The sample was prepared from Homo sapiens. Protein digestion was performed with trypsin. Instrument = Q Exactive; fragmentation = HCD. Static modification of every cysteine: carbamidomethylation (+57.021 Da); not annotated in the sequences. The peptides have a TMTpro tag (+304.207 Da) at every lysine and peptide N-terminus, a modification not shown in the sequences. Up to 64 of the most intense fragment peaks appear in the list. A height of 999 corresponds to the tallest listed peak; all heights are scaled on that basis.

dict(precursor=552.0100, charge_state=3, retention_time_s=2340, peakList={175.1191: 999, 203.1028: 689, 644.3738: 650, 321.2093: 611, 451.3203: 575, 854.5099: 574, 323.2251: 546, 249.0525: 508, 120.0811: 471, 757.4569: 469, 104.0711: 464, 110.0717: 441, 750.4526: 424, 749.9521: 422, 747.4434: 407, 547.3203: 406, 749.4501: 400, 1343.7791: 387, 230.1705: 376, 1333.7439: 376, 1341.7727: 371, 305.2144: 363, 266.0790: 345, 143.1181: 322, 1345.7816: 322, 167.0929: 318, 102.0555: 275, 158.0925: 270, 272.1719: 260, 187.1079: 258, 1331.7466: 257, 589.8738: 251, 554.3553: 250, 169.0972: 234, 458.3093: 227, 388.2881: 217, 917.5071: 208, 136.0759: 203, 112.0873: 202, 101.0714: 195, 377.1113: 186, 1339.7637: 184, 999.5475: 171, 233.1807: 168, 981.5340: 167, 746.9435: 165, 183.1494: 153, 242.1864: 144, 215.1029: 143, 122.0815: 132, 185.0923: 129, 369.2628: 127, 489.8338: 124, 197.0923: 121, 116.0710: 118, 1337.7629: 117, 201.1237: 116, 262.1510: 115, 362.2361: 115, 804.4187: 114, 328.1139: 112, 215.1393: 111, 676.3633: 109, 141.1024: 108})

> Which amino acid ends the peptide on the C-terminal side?
Arginine, i.e. R.

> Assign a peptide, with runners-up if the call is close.
1) KLQEALTSR (firm)

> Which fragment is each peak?
175.12 (y1) | 547.32 (y5) | 305.21 (whole tag) | 102.06 (imm. E) | 158.09 (y1-NH3) | 589.87 (b5^2) | 554.36 (b4^2) | 917.51 (y8) | 112.09 (imm. R-NH3) | 101.07 (imm. Q) | 369.26 (b1^2) | 489.83 (b3^2) | 262.15 (y2) | 804.42 (y7) | 676.36 (y6)

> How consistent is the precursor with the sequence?
The calculated m/z equals 552.0096; accordingly, the error equals +0.7 ppm.